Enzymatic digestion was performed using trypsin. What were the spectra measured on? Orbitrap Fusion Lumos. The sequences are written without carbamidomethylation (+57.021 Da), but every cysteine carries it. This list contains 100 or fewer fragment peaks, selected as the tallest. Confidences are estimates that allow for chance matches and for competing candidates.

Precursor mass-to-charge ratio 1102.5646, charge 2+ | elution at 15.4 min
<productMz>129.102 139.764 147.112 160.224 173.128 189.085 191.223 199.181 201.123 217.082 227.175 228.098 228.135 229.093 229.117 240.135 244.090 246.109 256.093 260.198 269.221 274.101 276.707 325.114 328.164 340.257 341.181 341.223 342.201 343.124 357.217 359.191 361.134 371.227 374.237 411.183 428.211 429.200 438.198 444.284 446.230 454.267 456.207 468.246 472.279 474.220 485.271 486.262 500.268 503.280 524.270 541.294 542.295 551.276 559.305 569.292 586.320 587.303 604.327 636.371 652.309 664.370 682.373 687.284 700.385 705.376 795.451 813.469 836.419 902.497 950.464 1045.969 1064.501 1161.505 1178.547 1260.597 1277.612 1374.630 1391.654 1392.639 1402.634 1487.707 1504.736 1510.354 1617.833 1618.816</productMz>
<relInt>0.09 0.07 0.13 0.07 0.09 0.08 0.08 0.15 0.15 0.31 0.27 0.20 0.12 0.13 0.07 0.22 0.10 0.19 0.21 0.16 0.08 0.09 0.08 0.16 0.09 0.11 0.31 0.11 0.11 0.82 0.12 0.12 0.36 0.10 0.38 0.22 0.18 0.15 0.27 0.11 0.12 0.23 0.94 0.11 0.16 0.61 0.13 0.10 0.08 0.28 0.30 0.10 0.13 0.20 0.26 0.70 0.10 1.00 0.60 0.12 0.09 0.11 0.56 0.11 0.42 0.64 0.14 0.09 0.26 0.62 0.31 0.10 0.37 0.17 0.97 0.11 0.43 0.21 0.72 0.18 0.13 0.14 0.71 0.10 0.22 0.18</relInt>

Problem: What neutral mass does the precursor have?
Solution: It comes to 2203.115 Da, via (m/z − 1.00728) × 2.

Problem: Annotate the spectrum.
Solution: 147.112 -> y1 +K | 260.198 -> y2 +L | 374.237 -> y3 +N | 503.280 -> y4 +E | 604.327 -> y5 +T | 705.376 -> y6 +T | 836.419 -> y7 +M | 950.464 -> y8 +N | 1064.501 -> y9 +N | 1178.547 -> y10 +N | 1277.612 -> y11 +V | 1391.654 -> y12 +N | 1504.736 -> y13 +L | 1617.833 -> y14 +L | 217.082 -> b2 +DT | 274.101 -> b3 +G | 361.134 -> b4 +S | 474.220 -> b5 +L | 587.303 -> b6 +L | 700.385 -> b7 +L | 813.469 -> b8 +L | 129.102 -> y1-H2O | 357.217 -> y3-NH3 | 485.271 -> y4-H2O | 486.262 -> y4-NH3 | 586.320 -> y5-H2O | 1161.505 -> y10-NH3 | 1260.597 -> y11-NH3 | 1374.630 -> y12-NH3 | 1487.707 -> y13-NH3 | 256.093 -> b3-H2O | 343.124 -> b4-H2O | 456.207 -> b5-H2O | 569.292 -> b6-H2O | 682.373 -> b7-H2O | 795.451 -> b8-H2O | 189.085 -> a2 | 246.109 -> a3 | 559.305 -> a6 | 173.128 -> internal-SL-CO | 199.181 -> internal-LL-CO | 201.123 -> internal-SL | 227.175 -> internal-LL | 228.135 -> internal-LN | 229.093 -> internal-NN | 244.090 -> internal-EN | 340.257 -> internal-LLL | 359.191 -> internal-TGSL | 371.227 -> internal-GSLL

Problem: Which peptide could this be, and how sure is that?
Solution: DTGSLLLLNVNNNMTTENLK, very high, 99%

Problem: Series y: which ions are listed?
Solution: y1, y2, y3, y4, y5, y6, y7, y8, y9, y10, y11, y12, y13 and y14.